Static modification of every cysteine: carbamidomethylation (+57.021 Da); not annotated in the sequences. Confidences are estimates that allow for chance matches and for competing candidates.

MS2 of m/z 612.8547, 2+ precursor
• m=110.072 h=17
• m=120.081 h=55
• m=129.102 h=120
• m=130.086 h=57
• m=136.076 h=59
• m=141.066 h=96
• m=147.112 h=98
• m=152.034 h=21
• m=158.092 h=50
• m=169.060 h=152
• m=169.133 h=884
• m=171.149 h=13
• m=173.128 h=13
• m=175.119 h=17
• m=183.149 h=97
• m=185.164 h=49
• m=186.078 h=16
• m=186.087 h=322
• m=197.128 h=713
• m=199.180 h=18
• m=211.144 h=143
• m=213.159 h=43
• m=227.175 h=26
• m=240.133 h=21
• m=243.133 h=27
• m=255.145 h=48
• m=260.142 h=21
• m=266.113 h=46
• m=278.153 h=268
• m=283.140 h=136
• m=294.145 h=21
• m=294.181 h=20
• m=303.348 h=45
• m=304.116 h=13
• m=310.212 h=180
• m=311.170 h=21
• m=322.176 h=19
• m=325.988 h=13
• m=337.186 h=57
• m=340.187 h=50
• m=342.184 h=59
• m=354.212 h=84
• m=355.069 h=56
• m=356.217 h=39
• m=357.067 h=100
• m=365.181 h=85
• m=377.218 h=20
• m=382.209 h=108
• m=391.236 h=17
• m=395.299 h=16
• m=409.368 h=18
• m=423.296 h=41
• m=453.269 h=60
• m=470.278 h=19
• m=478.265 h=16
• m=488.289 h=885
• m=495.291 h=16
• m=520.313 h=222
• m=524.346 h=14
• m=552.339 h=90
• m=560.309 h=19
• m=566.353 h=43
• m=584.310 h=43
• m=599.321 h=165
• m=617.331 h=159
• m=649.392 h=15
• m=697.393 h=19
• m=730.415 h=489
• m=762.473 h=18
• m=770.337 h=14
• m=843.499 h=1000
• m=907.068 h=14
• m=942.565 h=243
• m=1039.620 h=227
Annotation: y(1) +K 147.11; y(2) +M 278.15; y(3) +I 391.24; y(4) +P 488.29; y(5) +E 617.33; y(6) +L 730.42; y(7) +I 843.50; y(8) +V 942.57; y(9) +P 1039.62; y(9)++ 520.31; b(2) +AN 186.09; b(3) +P 283.14; b(4) +V 382.21; b(5) +I 495.29; y(1)-H2O 129.10; y(1)-NH3 130.09; y(2)-H2O 260.14; y(4)-H2O 470.28; y(5)-H2O 599.32; b(2)-NH3 169.06; b(3)-NH3 266.11; b(4)-NH3 365.18; b(5)-NH3 478.27; a(2) 158.09; a(3) 255.15; a(4) 354.21; int PV-CO 169.13; int PI-CO 183.15; int VI-CO 185.16; int PV 197.13; int IL-CO 199.18; int PI 211.14; int VI 213.16; int IL 227.18; int LE 243.13; int PVI 310.21; int NPV 311.17; int LEP-H2O 322.18; int LEP 340.19; int PIM 342.18; int ILE 356.22; int PVIL 423.30; int ILEP 453.27; int PVILE 552.34; int PVILEP 649.39
What it could be:
1) ANPVILEPIMK [0.99]
Modifications: none; Calculated monoisotopic mass: 1223.6948 Da; Precursor error: +0.1 ppm; Explained intensity: 90%; Backbone bonds with an ion: 9 of 10; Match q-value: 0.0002; Source protein: Elongation factor G (fusA, B9L7K0); Measured neutral mass: 1223.695 Da; Order taken from the database: A1-N2

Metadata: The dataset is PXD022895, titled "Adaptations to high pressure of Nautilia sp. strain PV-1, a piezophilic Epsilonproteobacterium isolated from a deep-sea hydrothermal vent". The sample originates from Nautilia sp. PV-1. Recorded for this sample: strain: PV-1; material: cells; genome: NZ_CP026530. Cleavage enzyme: trypsin. The data come from Q Exactive HF.